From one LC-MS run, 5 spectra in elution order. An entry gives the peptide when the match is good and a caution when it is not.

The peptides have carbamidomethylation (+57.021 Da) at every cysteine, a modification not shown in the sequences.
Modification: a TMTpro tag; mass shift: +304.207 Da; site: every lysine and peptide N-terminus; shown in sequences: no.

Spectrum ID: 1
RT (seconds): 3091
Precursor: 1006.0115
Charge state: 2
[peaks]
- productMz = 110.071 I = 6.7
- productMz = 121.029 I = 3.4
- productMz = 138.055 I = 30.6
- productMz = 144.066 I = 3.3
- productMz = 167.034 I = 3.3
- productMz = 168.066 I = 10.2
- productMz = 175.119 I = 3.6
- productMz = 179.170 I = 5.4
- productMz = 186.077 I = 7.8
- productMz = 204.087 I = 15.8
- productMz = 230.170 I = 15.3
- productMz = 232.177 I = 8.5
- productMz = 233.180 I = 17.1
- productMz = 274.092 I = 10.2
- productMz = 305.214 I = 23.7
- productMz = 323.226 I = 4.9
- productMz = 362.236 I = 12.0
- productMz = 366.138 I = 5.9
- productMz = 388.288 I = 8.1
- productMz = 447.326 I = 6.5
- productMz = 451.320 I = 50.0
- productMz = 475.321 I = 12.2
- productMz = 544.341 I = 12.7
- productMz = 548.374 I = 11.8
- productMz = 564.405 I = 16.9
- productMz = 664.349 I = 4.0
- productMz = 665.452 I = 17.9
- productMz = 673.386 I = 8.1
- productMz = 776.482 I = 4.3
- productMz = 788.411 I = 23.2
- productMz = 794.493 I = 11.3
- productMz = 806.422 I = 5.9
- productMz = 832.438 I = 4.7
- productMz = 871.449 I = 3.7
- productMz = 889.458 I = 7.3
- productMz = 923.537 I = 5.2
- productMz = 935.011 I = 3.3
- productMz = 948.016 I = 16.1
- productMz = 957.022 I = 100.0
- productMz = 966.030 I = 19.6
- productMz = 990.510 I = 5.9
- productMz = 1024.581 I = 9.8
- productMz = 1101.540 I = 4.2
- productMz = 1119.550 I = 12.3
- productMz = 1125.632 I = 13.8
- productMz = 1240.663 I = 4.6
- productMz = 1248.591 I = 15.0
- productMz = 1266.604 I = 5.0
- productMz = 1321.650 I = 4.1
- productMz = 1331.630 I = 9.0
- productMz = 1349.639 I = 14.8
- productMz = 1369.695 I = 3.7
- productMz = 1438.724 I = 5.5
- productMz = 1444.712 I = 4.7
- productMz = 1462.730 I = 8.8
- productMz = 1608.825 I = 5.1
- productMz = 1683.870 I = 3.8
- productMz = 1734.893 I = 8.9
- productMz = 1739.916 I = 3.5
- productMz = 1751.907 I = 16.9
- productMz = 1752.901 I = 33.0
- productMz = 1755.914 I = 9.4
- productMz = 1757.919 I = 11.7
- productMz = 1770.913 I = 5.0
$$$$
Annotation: {"y(1)": 451.32, "y(2)": 564.41, "y(3)": 665.45, "y(4)": 794.49, "y(5)": 923.54, "y(6)": 1024.58, "y(7)": 1125.63, "y(8)": 1240.66, "y(9)": 1369.70, "b(1)": 362.24, "b(2)": 475.32, "y(4)-H2O": 776.48, "y(10)-H3PO4": 1438.72, "b(3)-H3PO4": 544.34, "b(4)-H3PO4": 673.39, "b(5)-H3PO4": 788.41, "b(6)-H3PO4": 889.46, "b(7)-H3PO4": 990.51, "b(8)-H3PO4": 1119.55, "b(9)-H3PO4": 1248.59, "b(10)-H3PO4": 1349.64, "b(11)-H3PO4": 1462.73, "a(2)": 447.33, "p-H3PO4^2+": 957.02, "cleaved tag": 305.21}
Suggested sequence: GLS(ph)EDTTEETLK
Match probability: 99%

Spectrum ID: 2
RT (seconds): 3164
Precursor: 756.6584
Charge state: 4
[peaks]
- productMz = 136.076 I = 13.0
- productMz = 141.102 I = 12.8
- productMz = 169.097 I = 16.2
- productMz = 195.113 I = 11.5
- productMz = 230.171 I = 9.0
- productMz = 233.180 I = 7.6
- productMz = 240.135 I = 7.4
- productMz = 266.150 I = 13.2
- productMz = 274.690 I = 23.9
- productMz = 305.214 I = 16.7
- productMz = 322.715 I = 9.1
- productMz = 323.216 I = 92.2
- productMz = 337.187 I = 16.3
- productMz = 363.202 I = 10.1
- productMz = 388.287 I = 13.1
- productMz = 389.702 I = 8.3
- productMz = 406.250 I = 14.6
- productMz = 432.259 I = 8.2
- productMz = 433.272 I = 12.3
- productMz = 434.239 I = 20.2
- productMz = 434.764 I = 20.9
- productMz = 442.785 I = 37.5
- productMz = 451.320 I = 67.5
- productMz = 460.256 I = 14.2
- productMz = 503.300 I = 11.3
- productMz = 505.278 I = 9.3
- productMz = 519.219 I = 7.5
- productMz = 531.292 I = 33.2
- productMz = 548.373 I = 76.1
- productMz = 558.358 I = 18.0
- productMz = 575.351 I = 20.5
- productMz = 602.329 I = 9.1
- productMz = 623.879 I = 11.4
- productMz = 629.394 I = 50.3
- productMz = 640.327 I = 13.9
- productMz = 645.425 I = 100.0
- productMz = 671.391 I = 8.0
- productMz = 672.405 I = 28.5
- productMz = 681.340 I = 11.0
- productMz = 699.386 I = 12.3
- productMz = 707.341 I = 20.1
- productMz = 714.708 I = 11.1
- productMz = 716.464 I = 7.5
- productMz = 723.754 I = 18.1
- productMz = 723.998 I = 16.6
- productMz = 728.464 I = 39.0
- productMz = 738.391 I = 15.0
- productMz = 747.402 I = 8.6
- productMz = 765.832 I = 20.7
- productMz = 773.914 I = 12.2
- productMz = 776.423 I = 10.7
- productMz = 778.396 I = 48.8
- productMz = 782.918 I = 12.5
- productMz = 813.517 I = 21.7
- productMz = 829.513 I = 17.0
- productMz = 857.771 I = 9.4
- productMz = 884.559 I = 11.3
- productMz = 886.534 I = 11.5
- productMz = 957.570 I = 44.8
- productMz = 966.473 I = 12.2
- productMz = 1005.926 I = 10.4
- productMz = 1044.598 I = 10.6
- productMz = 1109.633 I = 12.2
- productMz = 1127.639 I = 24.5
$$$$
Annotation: {"y(1)": 451.32, "y(2)": 548.37, "y(2)^2+": 274.69, "y(3)": 645.43, "y(3)^2+": 323.22, "y(4)": 716.46, "y(5)": 813.52, "y(6)": 884.56, "y(9)^2+": 575.35, "y(10)^2+": 623.88, "y(11)^2+": 672.41, "b(3)": 558.36, "b(4)": 629.39, "b(5)": 728.46, "b(6)": 829.51, "b(7)": 886.53, "b(8)": 957.57, "b(9)": 1044.60, "b(10)-H3PO4": 1127.64, "int(AP-CO)": 141.10, "int(AP)": 169.10, "int(PP)": 195.11, "int(PAA)": 240.14, "int(APP)": 266.15, "int(PPAA)": 337.19, "int(APPP)": 363.20, "int(PPPAA)": 434.24, "int(PPPPA)": 460.26, "int(PPAAPA)": 505.28, "int(PPPPAA)": 531.29, "cleaved tag": 305.21}
Suggested sequence: GPVAVTGAST(ph)PEGTAPPPPAAPAPPK
Match probability: 90%
Next best: GPVAVTGASTPEGT(ph)APPPPAAPAPPK (prob. 5%)
The peaks do not settle the modification site.

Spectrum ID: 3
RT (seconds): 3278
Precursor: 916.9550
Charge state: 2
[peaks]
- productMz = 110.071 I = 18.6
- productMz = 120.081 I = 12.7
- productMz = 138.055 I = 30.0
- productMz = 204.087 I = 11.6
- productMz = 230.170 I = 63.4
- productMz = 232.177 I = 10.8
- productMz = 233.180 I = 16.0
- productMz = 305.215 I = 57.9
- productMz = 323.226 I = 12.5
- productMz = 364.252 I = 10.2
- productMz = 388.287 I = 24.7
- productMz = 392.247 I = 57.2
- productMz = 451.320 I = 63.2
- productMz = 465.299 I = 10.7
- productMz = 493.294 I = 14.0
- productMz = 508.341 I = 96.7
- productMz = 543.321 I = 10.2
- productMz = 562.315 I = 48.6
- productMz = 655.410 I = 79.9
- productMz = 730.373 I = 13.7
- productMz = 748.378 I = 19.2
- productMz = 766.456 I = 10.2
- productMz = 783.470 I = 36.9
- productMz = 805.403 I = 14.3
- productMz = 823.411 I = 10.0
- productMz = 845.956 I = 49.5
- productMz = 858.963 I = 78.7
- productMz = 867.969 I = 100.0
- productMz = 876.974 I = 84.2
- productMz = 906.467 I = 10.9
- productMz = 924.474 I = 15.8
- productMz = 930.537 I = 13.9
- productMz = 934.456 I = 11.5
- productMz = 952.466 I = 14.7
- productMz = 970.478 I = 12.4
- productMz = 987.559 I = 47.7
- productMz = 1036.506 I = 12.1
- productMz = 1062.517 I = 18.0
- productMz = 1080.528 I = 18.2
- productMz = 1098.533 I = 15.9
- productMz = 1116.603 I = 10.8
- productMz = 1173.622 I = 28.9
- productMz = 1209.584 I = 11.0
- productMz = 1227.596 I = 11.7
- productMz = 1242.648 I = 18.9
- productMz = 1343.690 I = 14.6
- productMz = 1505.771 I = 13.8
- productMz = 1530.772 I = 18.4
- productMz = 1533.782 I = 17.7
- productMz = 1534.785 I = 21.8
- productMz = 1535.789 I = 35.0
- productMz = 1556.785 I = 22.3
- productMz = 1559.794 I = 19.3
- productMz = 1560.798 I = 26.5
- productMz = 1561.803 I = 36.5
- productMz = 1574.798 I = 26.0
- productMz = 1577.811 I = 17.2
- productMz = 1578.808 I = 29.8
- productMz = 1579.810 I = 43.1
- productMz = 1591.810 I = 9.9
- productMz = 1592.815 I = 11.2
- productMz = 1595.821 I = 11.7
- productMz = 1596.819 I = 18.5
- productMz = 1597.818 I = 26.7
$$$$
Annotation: {"y(1)": 451.32, "y(2)": 508.34, "y(3)": 655.41, "y(4)": 783.47, "y(5)": 930.54, "y(6)": 987.56, "y(7)": 1116.60, "y(8)": 1173.62, "b(1)": 392.25, "b(2)": 493.29, "y(9)-H3PO4": 1242.65, "y(10)-H3PO4": 1343.69, "b(3)-H3PO4": 562.32, "b(5)-H3PO4": 748.38, "b(6)-H3PO4": 805.40, "b(7)-H3PO4": 952.47, "b(8)-H3PO4": 1080.53, "b(9)-H3PO4": 1227.60, "a(1)": 364.25, "a(2)": 465.30, "p-H3PO4^2+": 867.97, "immonium F": 120.08, "cleaved tag": 305.22}
Suggested sequence: STS(ph)GEGFQFGK
Match probability: 99%

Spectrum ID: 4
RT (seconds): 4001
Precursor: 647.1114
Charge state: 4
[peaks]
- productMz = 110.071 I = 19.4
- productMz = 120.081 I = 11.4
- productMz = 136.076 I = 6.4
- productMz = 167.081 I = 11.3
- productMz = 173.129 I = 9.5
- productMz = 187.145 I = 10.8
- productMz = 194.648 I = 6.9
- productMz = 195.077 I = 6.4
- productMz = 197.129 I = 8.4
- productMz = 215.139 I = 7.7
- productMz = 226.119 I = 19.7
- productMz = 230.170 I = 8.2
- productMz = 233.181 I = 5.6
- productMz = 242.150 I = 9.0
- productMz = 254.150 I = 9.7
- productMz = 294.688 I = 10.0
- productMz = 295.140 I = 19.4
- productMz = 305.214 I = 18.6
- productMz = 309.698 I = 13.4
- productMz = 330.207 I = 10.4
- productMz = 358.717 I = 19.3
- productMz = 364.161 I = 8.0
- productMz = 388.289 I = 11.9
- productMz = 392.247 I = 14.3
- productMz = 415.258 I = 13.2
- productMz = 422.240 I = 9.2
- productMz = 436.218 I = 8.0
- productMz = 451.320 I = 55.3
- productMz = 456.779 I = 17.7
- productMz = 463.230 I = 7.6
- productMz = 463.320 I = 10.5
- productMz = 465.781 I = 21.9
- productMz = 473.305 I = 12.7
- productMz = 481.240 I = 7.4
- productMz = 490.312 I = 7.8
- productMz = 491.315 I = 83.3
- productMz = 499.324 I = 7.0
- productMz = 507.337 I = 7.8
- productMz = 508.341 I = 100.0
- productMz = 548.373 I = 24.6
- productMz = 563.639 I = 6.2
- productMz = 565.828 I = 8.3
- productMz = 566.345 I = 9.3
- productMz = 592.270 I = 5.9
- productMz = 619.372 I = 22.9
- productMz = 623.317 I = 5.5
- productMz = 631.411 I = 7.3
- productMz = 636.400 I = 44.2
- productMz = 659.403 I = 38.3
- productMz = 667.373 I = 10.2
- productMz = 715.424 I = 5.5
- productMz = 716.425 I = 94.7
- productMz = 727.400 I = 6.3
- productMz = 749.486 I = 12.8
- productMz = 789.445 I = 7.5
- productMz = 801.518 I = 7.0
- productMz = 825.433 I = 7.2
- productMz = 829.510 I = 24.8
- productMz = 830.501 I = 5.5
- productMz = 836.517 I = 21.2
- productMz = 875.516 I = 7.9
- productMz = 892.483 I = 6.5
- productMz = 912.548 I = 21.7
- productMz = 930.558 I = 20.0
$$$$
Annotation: {"y(1)": 451.32, "y(2)": 508.34, "y(3)": 636.40, "y(4)": 749.49, "y(5)": 836.52, "b(1)": 392.25, "b(2)": 491.32, "b(4)": 659.40, "b(5)": 716.43, "b(6)": 829.51, "b(7)": 930.56, "y(3)-NH3": 619.37, "y(8)-H3PO4^2+": 565.83, "b(2)-H2O": 473.31, "b(7)-H2O": 912.55, "a(2)": 463.32, "a(4)": 631.41, "a(6)": 801.52, "int(LT-CO)": 187.15, "int(VP)": 197.13, "int(LT)": 215.14, "int(PQ)": 226.12, "int(LQ)": 242.15, "cleaved tag": 305.21}
Suggested sequence: SVPAGLTLQSVS(ph)PQSLQGK
Match probability: 90%
Next best: SVPAGLTLQS(ph)VSPQSLQGK (prob. 5%)
The peaks do not settle the modification site.

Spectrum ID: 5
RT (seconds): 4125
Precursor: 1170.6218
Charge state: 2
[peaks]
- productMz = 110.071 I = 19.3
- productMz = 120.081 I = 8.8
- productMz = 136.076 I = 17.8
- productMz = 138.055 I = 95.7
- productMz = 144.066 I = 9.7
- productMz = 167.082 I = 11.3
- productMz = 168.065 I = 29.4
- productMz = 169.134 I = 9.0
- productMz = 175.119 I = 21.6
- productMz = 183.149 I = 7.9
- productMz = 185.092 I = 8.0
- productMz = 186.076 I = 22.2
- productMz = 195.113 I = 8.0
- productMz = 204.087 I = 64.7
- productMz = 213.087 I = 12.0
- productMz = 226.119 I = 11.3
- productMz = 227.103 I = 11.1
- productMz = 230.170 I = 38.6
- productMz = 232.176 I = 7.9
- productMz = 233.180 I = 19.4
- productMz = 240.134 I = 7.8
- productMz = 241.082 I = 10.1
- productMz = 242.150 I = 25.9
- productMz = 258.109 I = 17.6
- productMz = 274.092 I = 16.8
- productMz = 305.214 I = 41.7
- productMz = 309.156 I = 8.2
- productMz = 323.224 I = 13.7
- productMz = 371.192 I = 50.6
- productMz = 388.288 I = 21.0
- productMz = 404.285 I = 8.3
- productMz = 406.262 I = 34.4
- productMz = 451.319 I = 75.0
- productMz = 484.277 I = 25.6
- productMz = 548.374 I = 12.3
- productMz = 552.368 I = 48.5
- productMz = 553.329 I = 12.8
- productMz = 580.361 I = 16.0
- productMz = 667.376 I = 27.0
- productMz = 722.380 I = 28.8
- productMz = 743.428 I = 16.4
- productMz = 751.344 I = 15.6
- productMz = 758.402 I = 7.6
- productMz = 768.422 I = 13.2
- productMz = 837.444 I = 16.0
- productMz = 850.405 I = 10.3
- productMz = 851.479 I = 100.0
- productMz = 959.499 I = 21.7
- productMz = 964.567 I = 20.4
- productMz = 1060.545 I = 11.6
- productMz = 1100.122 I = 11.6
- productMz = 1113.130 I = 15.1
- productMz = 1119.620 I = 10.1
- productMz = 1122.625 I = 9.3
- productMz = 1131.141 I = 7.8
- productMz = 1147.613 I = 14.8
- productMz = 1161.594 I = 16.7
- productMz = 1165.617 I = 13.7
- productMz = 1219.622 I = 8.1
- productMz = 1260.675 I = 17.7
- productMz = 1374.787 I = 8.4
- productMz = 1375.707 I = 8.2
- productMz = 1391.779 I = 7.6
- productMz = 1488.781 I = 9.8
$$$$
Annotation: {"y(1)": 451.32, "y(2)": 552.37, "y(5)": 851.48, "y(6)": 964.57, "y(13)^2+": 837.44, "b(1)": 406.26, "b(2)": 553.33, "b(3)": 667.38, "b(4)": 768.42, "b(9)-H3PO4": 1165.62, "b(11)-H3PO4": 1391.78, "immonium F": 120.08, "cleaved tag": 305.21}
Suggested sequence: TFNTS(ph)TGGLLLPSDTK
Match probability: 80%
Next best: TFNTST(ph)GGLLLPSDTK (prob. 15%)
The peaks do not settle the modification site.

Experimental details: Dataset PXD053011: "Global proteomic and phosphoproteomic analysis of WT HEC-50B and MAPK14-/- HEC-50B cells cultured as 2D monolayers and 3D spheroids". The sample was obtained from Homo sapiens. Recorded for this sample: strain: HEC-50B; material: cells; time: 12 days culture; extract: phosphopeptides (Fe-NTA enrichment); mixed conditions: wild type and MAPK14 knockout, 2D monolayer and 3D spheroid; fraction: 4. Digestion protease: trypsin. Fragmentation: HCD; instrument: Orbitrap Exploris 480.